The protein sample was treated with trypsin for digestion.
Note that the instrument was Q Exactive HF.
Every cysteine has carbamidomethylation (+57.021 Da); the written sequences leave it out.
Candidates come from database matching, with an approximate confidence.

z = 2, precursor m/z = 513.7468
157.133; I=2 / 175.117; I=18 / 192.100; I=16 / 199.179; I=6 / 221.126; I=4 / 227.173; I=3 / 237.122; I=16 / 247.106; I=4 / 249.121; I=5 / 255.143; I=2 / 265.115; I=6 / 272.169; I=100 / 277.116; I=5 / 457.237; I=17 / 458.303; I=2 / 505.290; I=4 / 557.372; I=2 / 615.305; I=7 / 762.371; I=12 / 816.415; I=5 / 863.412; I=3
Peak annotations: 175.117 y1 +R | 272.169 y2 +P | 615.305 y5 +EVD | 762.371 y6 +F | 863.412 y7 +T | 265.115 b2 +YT | 255.143 y2-NH3 | 247.106 b2-H2O | 237.122 a2 | 221.126 int TF-CO | 249.121 int TF | 277.116 int FE
Peptide candidates:
* YTFEVDPR [near certain]
Modifications: none; Precursor error: -2.7 ppm; Bond coverage: 5 of 7; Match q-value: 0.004; Residues whose order the peaks leave open: E4-D6